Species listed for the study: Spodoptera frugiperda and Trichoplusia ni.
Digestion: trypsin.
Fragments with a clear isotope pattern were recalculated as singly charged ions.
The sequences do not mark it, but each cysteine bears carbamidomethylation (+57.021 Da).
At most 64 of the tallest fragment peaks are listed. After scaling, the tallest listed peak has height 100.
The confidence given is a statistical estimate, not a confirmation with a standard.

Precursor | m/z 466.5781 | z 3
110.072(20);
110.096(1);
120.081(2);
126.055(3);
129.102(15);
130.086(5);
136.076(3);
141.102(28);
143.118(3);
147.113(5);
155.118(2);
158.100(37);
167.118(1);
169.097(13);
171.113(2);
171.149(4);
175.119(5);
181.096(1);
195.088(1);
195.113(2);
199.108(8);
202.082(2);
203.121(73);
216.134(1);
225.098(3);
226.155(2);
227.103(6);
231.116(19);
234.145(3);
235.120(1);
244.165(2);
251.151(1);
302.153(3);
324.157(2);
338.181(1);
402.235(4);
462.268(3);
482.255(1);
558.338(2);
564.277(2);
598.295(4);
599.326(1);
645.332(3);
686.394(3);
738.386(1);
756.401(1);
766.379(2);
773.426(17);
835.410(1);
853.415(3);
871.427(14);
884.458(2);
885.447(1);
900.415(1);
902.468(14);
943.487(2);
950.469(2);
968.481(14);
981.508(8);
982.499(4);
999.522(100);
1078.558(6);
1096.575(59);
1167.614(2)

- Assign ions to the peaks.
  {"y(9)": 999.522, "a(2)": 203.121, "y(10)": 1096.575, "internal AP-CO": 141.102, "b(2)": 231.116, "y(7)": 773.426, "y(1)-H2O": 129.102, "y(8)": 902.468, "internal AP": 169.097, "y(9)-H2O": 981.508, "internal PE-CO": 199.108, "y(10)-H2O": 1078.558, "internal PE": 227.103, "y(1)": 147.113, "y(1)-NH3": 130.086, "y(4)": 402.235, "y(9)-NH3": 982.499, "internal PESQR": 598.295, "y(6)": 686.394, "internal VA-CO": 143.118, "y(2)": 234.145, "b(3)": 302.153, "internal PP": 195.113, "y(11)": 1167.614, "internal VA": 171.113, "internal PPE": 324.157, "y(8)-H2O": 884.458, "y(5)": 558.338, "y(7)-NH3": 756.401, "y(8)-NH3": 885.447, "internal PP-CO": 167.118, "y(2)-H2O": 216.134}

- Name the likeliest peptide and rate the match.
  MVAPPESQRPASK 99%

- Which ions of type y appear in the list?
  y1, y2, y4, y5, y6, y7, y8, y9, y10 and y11.

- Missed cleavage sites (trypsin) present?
  No.

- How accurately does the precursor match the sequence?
  Calculation gives m/z 466.5784, hence an error of -0.6 ppm.

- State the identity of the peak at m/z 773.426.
  mz=773.426; ion=y(7); description=the last 7 residues (SQRPASK), charge 1+